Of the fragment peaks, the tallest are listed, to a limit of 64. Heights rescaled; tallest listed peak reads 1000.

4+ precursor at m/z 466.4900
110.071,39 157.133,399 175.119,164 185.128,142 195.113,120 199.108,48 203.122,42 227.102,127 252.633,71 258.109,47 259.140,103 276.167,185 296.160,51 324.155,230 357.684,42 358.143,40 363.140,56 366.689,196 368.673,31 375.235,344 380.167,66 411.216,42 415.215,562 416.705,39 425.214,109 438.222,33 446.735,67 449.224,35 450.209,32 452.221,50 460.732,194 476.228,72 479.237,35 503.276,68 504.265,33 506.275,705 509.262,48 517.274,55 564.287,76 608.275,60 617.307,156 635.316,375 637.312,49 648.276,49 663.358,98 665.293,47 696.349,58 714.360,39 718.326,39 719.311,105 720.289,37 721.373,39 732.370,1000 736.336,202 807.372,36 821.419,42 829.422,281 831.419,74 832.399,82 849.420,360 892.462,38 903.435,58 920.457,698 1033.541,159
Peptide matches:
1. ALQNHVGEALPPEMVTR as its M+1 isotope (prob. 90%)
Formula: C80H132N24O25S
Explained intensity: 84%
Bond coverage: 12 of 16
Source protein: MTOR-associated protein MEAK7 (MEAK7, Q6P9B6)
Protein positions: 49-65
Species: Homo sapiens
Precursor neutral mass: 1861.931 Da (M+1 peak)
What each peak is: 732.370 is y_6 | 506.275 is y_4 | 920.457 is b_9 | 415.215 is y_7²⁺ | 157.133 is a_2 | 635.316 is y_5 | 849.420 is b_8 | 375.235 is y_3 | 829.422 is y_7 | 324.155 is int. PPE | 366.689 is y_6²⁺ | 460.732 is b_9²⁺ | 276.167 is y_2 | 175.119 is y_1 | 1033.541 is b_10 | 617.307 is y_5-H2O | 185.128 is b_2 | 227.102 is int. PE | 195.113 is int. PP | 425.214 is b_8²⁺ | 259.140 is y_2-NH3 | 663.358 is b_6 | 832.399 is b_8-NH3 | 564.287 is b_5 | 380.167 is int. QNH | 903.435 is b_9-NH3 | 517.274 is b_10²⁺ | 296.160 is b_3-NH3 | 452.221 is b_9-NH3²⁺ | 199.108 is int. PE-CO | 258.109 is int. GEA | 357.684 is y_6-H2O²⁺ | 358.143 is int. PEM | 416.705 is b_8-NH3²⁺ | 714.360 is y_6-H2O | 110.071 is Imm-H | 892.462 is a_9 | 479.237 is int. QNHV

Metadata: The sample analysed here came from Homo sapiens. The protease used was trypsin. Fragmentation = HCD.